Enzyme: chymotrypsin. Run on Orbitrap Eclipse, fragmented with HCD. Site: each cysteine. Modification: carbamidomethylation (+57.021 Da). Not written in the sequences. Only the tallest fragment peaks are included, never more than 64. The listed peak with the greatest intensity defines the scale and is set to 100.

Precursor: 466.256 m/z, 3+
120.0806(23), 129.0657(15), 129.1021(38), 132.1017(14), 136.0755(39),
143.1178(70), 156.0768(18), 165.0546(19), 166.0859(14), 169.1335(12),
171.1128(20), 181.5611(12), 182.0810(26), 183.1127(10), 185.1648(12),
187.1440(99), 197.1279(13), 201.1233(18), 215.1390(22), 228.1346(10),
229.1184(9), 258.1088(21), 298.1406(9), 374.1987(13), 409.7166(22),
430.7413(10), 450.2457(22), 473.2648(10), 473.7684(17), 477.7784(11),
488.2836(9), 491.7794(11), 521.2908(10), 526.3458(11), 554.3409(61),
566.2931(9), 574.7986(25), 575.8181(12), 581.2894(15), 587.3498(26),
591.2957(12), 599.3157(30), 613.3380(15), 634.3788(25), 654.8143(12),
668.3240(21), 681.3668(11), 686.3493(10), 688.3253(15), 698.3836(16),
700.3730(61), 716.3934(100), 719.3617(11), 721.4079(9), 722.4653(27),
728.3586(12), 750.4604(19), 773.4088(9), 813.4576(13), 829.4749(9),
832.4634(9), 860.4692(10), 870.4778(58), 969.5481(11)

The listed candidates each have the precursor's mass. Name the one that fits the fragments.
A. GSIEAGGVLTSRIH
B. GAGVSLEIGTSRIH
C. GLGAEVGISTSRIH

GLGAEVGISTSRIH (C).

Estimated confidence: 99%
Peak identities:
156.0768: y1+
613.3380: y5+
700.3730: y6+
813.4576: y7+
870.4778: y8+
969.5481: y9+
171.1128: b2+
228.1346: b3+
566.2931: b7-H2O+
143.1178: a2+
258.1088: int(GAE)